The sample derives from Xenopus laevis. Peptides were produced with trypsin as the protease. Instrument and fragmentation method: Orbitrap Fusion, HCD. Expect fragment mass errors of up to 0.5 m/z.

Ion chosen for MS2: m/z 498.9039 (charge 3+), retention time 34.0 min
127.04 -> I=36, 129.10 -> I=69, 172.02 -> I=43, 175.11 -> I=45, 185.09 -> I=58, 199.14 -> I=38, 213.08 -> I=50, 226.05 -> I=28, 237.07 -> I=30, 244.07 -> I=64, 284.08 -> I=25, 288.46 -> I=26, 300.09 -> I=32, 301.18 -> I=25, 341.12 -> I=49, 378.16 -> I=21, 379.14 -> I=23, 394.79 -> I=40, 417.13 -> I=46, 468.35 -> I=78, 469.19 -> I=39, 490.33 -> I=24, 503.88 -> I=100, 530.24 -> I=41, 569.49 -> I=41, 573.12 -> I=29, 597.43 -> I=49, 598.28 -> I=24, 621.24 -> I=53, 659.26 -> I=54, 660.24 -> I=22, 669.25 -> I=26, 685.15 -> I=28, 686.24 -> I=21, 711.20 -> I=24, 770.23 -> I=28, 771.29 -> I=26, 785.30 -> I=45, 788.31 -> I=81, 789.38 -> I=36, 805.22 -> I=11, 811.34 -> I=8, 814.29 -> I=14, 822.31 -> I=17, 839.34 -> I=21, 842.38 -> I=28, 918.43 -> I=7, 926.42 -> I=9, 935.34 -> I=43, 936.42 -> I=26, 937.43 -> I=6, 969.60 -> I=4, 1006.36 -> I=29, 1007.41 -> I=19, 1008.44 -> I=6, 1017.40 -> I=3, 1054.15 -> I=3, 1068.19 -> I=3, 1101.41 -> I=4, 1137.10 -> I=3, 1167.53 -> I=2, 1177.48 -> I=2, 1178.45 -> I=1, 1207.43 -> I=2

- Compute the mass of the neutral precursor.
  It comes to 1493.690 Da, via (m/z − 1.00728) × 3.

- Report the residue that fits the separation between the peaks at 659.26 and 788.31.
  gap=129.05; residue=glutamate (E); residue mass=129.04

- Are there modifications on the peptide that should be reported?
  The answer is no.

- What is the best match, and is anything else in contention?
  GNEGMAFEELKNR
Reliability: very high, 99%

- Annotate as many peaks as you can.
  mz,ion
503.88,y8++
788.31,y6
468.35,y7++
659.26,y5
417.13,y3
175.11,y1
935.34,y7
172.02,b2
530.24,y4
569.49,y9++
394.79,y6++
789.38,y6 iso1
1006.36,y8
936.42,y7 iso1
284.08,b3-NH3
660.24,y5 iso1
1007.41,y8 iso1
918.43,y7-NH3

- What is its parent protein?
  Replication protein A 32 kDa subunit-A (rpa2-a, Q6IP18), residues 227 to 239; it is shared, with other genes numbering 2.

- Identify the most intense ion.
  For m/z 503.88, the assignment is y8++: the last 8 residues (AFEELKNR), charge 2+.

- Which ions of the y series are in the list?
  y1, y3, y4, y5, y6, y7, y8 and y9.